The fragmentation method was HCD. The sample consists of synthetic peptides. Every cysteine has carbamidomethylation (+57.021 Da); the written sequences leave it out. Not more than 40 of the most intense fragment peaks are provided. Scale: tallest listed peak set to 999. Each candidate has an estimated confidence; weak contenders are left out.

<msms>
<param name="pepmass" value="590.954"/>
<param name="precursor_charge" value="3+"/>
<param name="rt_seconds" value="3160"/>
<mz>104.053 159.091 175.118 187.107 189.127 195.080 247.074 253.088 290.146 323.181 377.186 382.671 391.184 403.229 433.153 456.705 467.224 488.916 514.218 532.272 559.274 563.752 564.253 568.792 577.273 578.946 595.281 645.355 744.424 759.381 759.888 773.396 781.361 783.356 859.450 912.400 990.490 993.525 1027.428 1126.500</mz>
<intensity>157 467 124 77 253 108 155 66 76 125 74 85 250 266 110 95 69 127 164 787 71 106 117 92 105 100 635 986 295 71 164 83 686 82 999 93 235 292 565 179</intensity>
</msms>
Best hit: HELSQWMDVLEIDR
P(correct): 99%
Modifications: none
Cleavages seen: 10 of 13
Stretches of unproven order: H1-S4
Marked peaks:
104.053,M immonium
159.091,W immonium
175.118,y1
247.074,internal-MD
290.146,y2
323.181,y5(2+)
382.671,b6-NH3(2+)
391.184,b6(2+)
403.229,y3
433.153,internal-WMD
456.705,b7(2+)
467.224,b4
514.218,b8(2+)
532.272,y4
563.752,b9(2+)
564.253,b9(2+) M+1
577.273,b5-H2O
595.281,b5
645.355,y5
744.424,y6
781.361,b6
859.450,y7
912.400,b7
990.490,y8
1027.428,b8
1126.500,b9